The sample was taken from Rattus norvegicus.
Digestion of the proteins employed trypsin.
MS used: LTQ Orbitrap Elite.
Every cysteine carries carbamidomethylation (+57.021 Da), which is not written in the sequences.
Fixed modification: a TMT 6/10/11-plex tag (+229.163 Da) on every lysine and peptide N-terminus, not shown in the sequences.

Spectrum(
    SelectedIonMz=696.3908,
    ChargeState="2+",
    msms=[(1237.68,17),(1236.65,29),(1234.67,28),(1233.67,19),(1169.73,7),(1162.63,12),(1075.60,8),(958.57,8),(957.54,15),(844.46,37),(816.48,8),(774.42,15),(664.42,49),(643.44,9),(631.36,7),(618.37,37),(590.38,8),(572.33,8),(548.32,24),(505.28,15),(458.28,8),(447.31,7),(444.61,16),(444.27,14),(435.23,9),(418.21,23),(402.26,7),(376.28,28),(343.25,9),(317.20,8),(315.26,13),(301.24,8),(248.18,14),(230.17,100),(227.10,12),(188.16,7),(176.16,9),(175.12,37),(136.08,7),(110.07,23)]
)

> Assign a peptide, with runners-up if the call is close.
SSTLPELPYR (very high, 99%)

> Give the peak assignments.
136.08 Y immonium, 175.12 y1, 230.17 intact tag, 317.20 b1, 418.21 y3-NH3, 435.23 y3, 505.28 b3, 548.32 y4, 618.37 b4, 774.42 y6, 844.46 b6, 957.54 b7